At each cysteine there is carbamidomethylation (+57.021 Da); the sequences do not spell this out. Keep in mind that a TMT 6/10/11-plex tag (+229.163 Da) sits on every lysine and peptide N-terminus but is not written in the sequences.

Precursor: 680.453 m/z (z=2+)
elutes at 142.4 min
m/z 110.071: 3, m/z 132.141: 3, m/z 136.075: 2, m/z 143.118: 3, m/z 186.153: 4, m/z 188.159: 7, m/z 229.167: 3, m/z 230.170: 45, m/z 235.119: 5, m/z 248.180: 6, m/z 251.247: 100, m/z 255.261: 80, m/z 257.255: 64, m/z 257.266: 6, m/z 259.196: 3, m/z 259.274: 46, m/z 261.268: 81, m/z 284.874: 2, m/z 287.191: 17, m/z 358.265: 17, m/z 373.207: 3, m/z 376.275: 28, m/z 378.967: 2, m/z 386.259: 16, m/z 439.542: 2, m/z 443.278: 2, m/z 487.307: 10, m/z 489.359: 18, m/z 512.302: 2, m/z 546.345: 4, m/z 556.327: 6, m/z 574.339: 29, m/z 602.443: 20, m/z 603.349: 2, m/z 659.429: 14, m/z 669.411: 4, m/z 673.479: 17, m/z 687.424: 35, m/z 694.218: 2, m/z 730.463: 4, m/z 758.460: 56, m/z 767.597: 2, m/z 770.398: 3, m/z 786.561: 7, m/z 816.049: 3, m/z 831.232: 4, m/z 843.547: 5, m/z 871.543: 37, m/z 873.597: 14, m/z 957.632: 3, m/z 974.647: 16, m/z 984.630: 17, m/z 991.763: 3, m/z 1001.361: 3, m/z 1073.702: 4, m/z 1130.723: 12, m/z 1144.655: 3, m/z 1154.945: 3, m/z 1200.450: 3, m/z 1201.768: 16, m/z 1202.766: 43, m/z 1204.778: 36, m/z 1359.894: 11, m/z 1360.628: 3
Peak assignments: 230.17: tag ion, 259.20: a1, 287.19: b1, 358.27: a2, 373.21: int. TSLA, 376.28: y1, 386.26: b2, 487.31: b3, 489.36: y2, 546.35: a4, 556.33: b4-H2O, 574.34: b4, 602.44: y3, 659.43: a5, 669.41: b5-H2O, 673.48: y4, 687.42: b5, 730.46: a6, 758.46: b6, 786.56: y5, 843.55: a7, 871.54: b7, 873.60: y6, 974.65: y7, 984.63: b8, 1073.70: y8, 1359.89: precursor
Ranked matches:
- GVTSLALLK: very high
Mods: only the fixed ones
Formula: C57[13C]8H116N12[15N]2O16
Calculated mass: 1358.8903 Da
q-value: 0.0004
Measured neutral mass: 1358.891 Da

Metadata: The sample originates from Mytilus galloprovincialis. Experimental condition: run type: fraction series; material: gills; mixed conditions: control, solvent control (acetone) and TDCPP 10 µg/L at 7 and 28 days; extract: high pH reversed-phase peptide fraction; fraction: fraction 8. Peptides were produced with trypsin as the protease. Acquired on LTQ Orbitrap Elite.